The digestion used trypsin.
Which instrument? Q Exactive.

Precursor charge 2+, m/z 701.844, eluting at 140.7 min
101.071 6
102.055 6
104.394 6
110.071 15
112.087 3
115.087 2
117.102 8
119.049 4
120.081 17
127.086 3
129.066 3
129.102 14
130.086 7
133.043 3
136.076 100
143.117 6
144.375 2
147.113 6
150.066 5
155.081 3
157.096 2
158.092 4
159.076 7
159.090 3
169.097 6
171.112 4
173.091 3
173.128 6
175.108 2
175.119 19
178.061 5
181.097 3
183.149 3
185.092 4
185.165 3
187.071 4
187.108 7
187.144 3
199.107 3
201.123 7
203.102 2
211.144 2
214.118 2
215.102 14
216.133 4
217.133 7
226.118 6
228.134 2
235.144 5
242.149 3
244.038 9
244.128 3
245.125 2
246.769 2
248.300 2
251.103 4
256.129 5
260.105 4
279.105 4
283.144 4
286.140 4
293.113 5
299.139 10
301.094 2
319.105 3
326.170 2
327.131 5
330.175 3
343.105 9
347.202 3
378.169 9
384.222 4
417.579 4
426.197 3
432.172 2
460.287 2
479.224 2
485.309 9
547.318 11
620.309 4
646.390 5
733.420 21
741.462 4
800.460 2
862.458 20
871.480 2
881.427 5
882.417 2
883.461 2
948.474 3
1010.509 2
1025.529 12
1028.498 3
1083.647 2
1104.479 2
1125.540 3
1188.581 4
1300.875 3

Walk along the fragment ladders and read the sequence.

The precursor ion (m/z 701.844, charge 2+) has a neutral mass of 1401.673 Da.

y ions: C-terminus first, starting mass water plus a proton (19.018):
y1 175.119: +156.101 = R
y3 347.202: +172.083 = a gap that fits A + T (order open)
y4 460.287: +113.085 = L/I
y5 547.318: +87.031 = S
y6 646.390: +99.072 = V
y7 733.420: +87.030 = S
y8 862.458: +129.038 = E
y9 1025.529: +163.071 = Y
y10 1188.581: +163.052 = Y
From the last y ion to the intact peptide (MH+): 214.10 = a gap that fits D + V (order open)

The b-ion series, read from the N-terminus, with a start of 1.007 (one proton):
b2 215.102: +214.095 = a gap that fits D + V (order open)
b3 378.169: +163.067 = Y

From these steps alone: [214.095 Da]YYESVSL[172.083 Da]R. L is written for L/I.

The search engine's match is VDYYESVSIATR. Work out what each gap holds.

214.095: VD, 214.095 by calculation
172.083: AT, 172.085 by calculation
Whole peptide: calculated 1401.678 Da, measured 1401.673.

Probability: 99%
Labelled peaks: 175.119 = y1, 347.202 = y3, 460.287 = y4, 547.318 = y5, 646.390 = y6, 733.420 = y7, 862.458 = y8, 1025.529 = y9, 1188.581 = y10, 215.102 = b2, 378.169 = b3, 158.092 = y1-NH3, 330.175 = y3-NH3, 187.108 = a2, 102.055 = immonium E, 112.087 = immonium R-NH3, 136.076 = immonium Y